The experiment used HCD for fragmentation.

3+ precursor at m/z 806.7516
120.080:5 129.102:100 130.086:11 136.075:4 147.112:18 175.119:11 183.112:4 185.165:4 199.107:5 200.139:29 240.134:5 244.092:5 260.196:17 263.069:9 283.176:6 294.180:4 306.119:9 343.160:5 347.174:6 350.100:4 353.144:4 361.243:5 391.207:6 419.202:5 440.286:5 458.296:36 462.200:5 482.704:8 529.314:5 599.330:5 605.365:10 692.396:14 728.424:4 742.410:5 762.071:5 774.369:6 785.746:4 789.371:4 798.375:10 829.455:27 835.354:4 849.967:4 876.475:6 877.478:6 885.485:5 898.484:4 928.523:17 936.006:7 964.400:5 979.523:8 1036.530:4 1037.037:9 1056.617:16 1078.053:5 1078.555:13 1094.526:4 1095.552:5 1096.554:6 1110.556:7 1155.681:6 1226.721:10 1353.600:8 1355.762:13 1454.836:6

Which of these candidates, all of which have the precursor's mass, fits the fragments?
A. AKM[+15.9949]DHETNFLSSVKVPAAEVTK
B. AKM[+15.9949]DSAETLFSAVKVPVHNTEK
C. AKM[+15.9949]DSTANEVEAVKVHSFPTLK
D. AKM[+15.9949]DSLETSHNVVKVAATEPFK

C, sequence AKM[+15.9949]DSTANEVEAVKVHSFPTLK. Matched b and y ions by option: 5 for A, 5 for B, 20 for C and 6 for D.

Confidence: secure
What each peak is: 120.080 is imm. F | 129.102 is y(1)-H2O | 130.086 is y(1)-NH3 | 147.112 is y(1) | 183.112 is b(2)-NH3 | 199.107 is int. PT | 200.139 is b(2) | 244.092 is int. NE | 260.196 is y(2) | 263.069 is int. M[+15.9949]D | 283.176 is b(3)-CH4SO | 294.180 is y(5)-H2O 2+ | 343.160 is int. NEV | 347.174 is b(3) | 350.100 is int. M[+15.9949]DS | 361.243 is y(3) | 440.286 is y(4)-H2O | 458.296 is y(4) | 462.200 is b(4) | 482.704 is b(9) 2+ | 605.365 is y(5) | 692.396 is y(6) | 829.455 is y(7) | 835.354 is b(8) | 876.475 is y(16)-NH3 2+ | 928.523 is y(8) | 964.400 is b(9) | 1036.530 is y(19) 2+ | 1037.037 is y(19) 2+ iso1 | 1056.617 is y(9) | 1155.681 is y(10) | 1226.721 is y(11) | 1355.762 is y(12) | 1454.836 is y(13)